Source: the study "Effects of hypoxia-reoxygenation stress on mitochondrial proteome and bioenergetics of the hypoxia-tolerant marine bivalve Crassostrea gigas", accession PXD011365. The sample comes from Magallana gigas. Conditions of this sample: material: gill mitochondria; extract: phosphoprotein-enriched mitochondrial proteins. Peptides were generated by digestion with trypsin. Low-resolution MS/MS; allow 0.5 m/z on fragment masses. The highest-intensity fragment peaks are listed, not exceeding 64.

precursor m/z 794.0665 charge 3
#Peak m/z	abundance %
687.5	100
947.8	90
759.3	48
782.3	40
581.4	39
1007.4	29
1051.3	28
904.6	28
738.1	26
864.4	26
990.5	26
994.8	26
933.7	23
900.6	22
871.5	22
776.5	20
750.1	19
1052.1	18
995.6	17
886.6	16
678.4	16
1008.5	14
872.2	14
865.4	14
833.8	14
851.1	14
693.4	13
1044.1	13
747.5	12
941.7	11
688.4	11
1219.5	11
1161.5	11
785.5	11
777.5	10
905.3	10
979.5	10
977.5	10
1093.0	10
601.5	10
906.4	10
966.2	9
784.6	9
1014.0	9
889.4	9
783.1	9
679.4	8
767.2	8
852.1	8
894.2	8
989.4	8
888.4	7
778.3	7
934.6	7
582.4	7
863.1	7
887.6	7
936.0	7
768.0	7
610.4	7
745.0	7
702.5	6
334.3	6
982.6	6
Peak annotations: 687.5 [y12++] | 759.3 [b14++] | 581.4 [y10++] | 1007.4 [b9] | 738.1 [y13++] | 864.4 [y7] | 990.5 [b9-NH3] | 750.1 [b14-H2O++] | 678.4 [y5 or b6] | 1008.5 [b9 13C] | 865.4 [y7 13C] | 1219.5 [b11] | 1161.5 [y10] | 785.5 [b15-H2O++ or y14-H2O++] | 979.5 [a9] | 977.5 [y8] | 889.4 [b8-NH3] | 989.4 [b9-H2O] | 888.4 [b8-H2O] | 610.4 [b11++] | 702.5 [b13++] | 982.6 [b18++]
Proposed sequence: QAELHVDITPDPSLADNFIER, very likely, 90%
Chemical formula: C104H162N28O36
Calculated monoisotopic mass: 2379.1707 Da
Precursor mass error: +2.9 ppm
Intensity explained: 42%
Backbone bonds with an ion: 6 of 20
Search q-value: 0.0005